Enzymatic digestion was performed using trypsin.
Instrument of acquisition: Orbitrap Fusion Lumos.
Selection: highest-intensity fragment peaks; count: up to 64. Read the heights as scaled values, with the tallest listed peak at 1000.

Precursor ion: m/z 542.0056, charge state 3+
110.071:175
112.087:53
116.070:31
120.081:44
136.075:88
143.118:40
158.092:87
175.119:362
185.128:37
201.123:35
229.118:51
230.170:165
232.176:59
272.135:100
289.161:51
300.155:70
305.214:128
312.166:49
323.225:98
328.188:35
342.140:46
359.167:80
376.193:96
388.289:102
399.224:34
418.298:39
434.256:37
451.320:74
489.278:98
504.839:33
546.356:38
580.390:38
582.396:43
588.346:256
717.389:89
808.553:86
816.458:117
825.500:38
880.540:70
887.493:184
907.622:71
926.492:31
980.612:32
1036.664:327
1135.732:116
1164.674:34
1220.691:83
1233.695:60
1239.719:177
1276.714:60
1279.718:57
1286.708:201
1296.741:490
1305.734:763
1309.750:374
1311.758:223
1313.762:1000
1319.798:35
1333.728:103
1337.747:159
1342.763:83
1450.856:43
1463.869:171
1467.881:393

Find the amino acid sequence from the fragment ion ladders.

The precursor at m/z 542.0056, charge 3+, has a neutral mass of 1622.995 Da.

y series read C-terminus first; origin at water plus a proton (19.018):
y1 175.119: +156.101 = R
y2 289.161: +114.042 = N
y3 376.193: +87.032 = S
y4 489.278: +113.085 = L/I
y5 588.346: +99.068 = V
y6 717.389: +129.043 = E
y7 816.458: +99.069 = V
y8 887.493: +71.035 = A
From the last y ion to the whole peptide (MH+): 736.51 = K(+304.21) with the terminal +304.21

Beginning at a proton (1.007), read the b ions from the N-terminus:
b2 808.553: +807.546 = a gap that could be A + K(+304.21), after taking off the terminal +304.21
b3 907.622: +99.069 = V
b4 1036.664: +129.042 = E
b5 1135.732: +99.068 = V

Result: [TMTpro]-K[TMTpro]AVEVISNR, 1622.996 Da (calculated). The ladders do not distinguish L from I.

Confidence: 0.99
Peak identities: 175.119 = y(1); 289.161 = y(2); 376.193 = y(3); 489.278 = y(4); 588.346 = y(5); 717.389 = y(6); 816.458 = y(7); 887.493 = y(8); 808.553 = b(2); 907.622 = b(3); 1036.664 = b(4); 1135.732 = b(5); 158.092 = y(1)-NH3; 272.135 = y(2)-NH3; 359.167 = y(3)-NH3; 300.155 = internal-AVE; 328.188 = internal-VEV; 399.224 = internal-AVEV; 112.087 = Imm-R-NH3; 305.214 = tag ion